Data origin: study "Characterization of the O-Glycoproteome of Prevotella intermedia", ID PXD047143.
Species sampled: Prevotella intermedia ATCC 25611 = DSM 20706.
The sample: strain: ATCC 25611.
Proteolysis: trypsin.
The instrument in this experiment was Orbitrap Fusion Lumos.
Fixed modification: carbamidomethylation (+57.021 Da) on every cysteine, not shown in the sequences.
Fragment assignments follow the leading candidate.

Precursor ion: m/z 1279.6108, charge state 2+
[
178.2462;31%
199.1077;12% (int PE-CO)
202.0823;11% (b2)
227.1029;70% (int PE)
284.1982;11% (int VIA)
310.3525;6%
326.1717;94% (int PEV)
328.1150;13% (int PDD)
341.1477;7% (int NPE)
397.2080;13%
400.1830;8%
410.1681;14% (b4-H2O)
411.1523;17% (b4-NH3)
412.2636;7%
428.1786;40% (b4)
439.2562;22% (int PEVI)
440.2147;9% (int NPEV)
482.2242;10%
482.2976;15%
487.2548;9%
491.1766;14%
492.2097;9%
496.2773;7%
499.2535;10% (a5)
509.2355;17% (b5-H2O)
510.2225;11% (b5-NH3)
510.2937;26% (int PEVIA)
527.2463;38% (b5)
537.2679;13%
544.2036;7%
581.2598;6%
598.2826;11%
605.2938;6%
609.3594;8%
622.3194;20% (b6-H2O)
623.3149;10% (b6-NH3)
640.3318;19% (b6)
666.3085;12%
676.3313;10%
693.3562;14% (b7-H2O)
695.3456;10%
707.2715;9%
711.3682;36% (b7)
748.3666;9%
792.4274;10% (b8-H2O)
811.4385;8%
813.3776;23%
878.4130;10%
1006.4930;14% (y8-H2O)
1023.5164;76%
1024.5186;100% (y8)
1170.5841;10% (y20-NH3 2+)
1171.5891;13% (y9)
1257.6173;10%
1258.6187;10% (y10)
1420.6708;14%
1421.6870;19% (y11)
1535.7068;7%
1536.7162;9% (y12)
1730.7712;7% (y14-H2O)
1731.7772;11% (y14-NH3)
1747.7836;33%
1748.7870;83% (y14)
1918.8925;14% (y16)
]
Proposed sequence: SNPEVIAVPDDYSFPLFEDFEK - highly likely
PTMs: none; Chemical formula: C119H168N24O39; Intensity explained: 67%; Protein match: Por secretion system protein (PIOMA14_II_0121, A0A0T7ANN0); Measured neutral mass: 2557.207 Da; Order taken from the database: S1-N2, P3-E4, P9-D10, P15-K22